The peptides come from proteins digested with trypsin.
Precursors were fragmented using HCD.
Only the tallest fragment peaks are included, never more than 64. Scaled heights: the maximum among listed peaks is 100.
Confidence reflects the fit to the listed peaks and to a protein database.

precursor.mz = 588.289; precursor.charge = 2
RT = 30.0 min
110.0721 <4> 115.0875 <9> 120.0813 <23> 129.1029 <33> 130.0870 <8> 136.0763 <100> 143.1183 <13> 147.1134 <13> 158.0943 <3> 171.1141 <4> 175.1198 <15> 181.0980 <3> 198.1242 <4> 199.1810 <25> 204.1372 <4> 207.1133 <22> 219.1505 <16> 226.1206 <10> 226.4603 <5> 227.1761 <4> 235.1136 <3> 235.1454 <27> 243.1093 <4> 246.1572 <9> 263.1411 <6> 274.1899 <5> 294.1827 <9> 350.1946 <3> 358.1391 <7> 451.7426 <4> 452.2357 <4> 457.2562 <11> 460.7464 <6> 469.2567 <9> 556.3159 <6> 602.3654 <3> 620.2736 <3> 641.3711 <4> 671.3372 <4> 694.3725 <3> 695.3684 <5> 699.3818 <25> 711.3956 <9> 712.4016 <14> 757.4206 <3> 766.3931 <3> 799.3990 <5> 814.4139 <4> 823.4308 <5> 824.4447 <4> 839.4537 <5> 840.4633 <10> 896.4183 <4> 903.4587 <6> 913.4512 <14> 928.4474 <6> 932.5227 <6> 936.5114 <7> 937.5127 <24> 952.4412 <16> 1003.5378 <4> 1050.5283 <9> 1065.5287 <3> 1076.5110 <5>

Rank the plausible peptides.
VYNQDVYFK (secure)

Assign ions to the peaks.
y1 (147.1134); y2 (294.1827); y4 (556.3159); y5 (671.3372); y6 (799.3990); y7 (913.4512); y8 (1076.5110); b2 (263.1411); b5 (620.2736); y1-H2O (129.1029); y1-NH3 (130.0870); y7-NH3 (896.4183); a2 (235.1454); internal NQD (358.1391); imm(F) (120.0813); imm(Y) (136.0763)

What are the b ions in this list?
b2 and b5.